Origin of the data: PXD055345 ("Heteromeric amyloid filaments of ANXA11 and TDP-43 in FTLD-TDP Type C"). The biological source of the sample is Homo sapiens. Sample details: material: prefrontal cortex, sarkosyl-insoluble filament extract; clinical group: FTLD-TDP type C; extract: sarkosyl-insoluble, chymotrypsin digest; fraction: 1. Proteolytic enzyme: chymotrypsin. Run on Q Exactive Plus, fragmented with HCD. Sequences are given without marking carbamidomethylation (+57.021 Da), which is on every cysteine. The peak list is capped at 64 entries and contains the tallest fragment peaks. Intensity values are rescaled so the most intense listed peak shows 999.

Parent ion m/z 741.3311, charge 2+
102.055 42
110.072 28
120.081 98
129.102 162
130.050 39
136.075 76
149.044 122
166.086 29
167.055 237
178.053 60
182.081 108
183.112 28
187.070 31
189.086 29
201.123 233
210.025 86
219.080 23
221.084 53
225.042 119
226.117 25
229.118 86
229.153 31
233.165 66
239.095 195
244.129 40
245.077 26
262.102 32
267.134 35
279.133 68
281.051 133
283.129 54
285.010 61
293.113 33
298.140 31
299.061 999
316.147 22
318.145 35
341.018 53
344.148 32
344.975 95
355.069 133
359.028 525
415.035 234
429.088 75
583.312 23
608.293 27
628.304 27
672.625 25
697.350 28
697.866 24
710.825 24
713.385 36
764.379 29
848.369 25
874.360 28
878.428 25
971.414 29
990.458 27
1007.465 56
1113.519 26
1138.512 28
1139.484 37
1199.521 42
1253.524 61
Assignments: {"102.06": "imm. E", "136.08": "imm. Y", "182.08": "y1", "201.12": "a2", "229.12": "b2", "283.13": "y2", "316.15": "a3", "344.15": "b3", "608.29": "y5", "764.38": "y6", "874.36": "b7", "878.43": "y7", "971.41": "b8", "990.46": "y8-NH3", "1007.47": "y8", "1138.51": "y9", "1199.52": "b10", "1253.52": "y10"}
Rank 1: DLN[Deamidated]MENRPVETY
ID confidence: 99%
Formula: C62H96N16O24S
Backbone bonds with an ion: 9 of 11
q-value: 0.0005
Taxon: Homo sapiens